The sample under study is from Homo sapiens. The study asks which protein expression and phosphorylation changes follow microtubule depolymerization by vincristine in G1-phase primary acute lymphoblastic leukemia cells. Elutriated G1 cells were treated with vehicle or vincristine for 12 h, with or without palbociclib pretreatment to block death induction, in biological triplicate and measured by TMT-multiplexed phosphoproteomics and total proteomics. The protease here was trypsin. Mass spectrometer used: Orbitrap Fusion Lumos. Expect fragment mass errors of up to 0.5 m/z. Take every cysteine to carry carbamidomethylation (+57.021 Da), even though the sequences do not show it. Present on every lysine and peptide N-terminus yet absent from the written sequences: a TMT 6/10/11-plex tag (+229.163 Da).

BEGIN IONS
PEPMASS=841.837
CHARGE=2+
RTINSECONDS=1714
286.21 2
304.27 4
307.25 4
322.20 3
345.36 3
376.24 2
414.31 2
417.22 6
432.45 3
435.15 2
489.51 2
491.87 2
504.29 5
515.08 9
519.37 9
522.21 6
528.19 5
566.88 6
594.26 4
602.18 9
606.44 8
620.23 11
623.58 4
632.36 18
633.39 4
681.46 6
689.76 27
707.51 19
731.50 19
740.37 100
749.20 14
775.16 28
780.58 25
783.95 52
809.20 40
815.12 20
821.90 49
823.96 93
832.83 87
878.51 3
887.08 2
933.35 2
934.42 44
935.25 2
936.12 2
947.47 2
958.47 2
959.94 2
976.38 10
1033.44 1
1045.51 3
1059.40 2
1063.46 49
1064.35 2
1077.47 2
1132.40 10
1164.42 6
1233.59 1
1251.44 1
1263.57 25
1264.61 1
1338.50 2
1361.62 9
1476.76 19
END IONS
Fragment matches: y3+ at 322.20; y5+ at 620.23; y6+ at 749.20; y8+ at 976.38; y10+ at 1164.42; b1+ at 345.36; b2+ at 432.45; b3+ at 519.37; b4+ at 606.44; b5+ at 707.51; b7+ at 934.42; b8+ at 1063.46; b10+ at 1361.62; b11+ at 1476.76; y3-H2O+ at 304.27; y5-H3PO4+ at 522.21; y5-H2O+ at 602.18; y8-H3PO4+ at 878.51; y8-H2O+ at 958.47; y9-H2O+ at 1059.40; b2-H2O+ at 414.31; b8-H2O+ at 1045.51; b9-H3PO4+ at 1132.40; b10-H3PO4+ at 1263.57; prec-H2O++ at 832.83; b7+ iso1 at 935.25; b8+ iso1 at 1064.35; b10-H3PO4+ iso1 at 1264.61
Proposed sequence: DSSSTNLES(ph)MDTS - 0.99
Share of listed intensity explained: 40% | Cleavages seen: 9 of 12 | Source protein: Cullin-associated NEDD8-dissociated protein 1 (CAND1, Q86VP6) | Taxon: Homo sapiens | Order not shown by the fragments: N6-L7, S9-M10, T12-S13